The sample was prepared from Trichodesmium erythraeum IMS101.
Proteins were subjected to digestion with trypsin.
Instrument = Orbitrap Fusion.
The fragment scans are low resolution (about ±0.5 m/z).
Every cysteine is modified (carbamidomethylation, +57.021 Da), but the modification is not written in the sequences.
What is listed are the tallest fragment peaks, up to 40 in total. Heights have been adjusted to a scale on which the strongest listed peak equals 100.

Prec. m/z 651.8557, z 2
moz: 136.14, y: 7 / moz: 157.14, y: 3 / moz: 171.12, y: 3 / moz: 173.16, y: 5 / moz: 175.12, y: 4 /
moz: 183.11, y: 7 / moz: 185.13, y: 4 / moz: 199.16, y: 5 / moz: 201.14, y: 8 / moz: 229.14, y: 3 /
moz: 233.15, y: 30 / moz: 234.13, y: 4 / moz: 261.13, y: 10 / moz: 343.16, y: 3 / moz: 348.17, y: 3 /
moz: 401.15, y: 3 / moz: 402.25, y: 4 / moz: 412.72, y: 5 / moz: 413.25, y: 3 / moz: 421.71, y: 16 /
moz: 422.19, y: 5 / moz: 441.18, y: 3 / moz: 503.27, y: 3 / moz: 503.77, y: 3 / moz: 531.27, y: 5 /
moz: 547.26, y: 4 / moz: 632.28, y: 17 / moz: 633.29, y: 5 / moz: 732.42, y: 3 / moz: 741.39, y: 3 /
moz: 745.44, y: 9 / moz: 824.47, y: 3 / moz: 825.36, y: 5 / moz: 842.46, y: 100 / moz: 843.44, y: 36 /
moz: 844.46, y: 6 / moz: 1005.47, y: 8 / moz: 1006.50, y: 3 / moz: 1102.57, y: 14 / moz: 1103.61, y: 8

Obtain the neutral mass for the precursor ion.
1301.697 Da, the result of (m/z minus 1.00728) times 2.

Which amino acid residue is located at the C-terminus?
Arginine (R).

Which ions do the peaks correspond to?
175.12  y1 +R
402.25  y3 +IN
531.27  y4 +E
632.28  y5 +T
745.44  y6 +L
842.46  y7 +P
421.71  y7^2
1005.47  y8 +Y
503.27  y8^2
1102.57  y9 +P
201.14  b2 +IS
157.14  y1-18
824.47  y7-18
825.36  y7-17
412.72  y7-18^2
183.11  b2-18
173.16  a2
136.14  imm(Y)
633.29  y5 13C
843.44  y7 13C
1006.50  y8 13C
1103.61  y9 13C

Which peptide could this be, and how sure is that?
ISPYPLTEINR (prob. 99%)

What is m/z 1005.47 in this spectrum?
The peak at m/z 1005.47 is the ion y8, which here means the last 8 residues (YPLTEINR), charge 1+.

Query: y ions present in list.
y1, y3, y4, y5, y6, y7, y8 and y9.

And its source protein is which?
Aminotransferase (Tery_0487, Q118Y1), residues 10 to 20.

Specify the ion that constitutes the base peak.
m/z 842.46, ion y7, the last 7 residues (PLTEINR), charge 1+.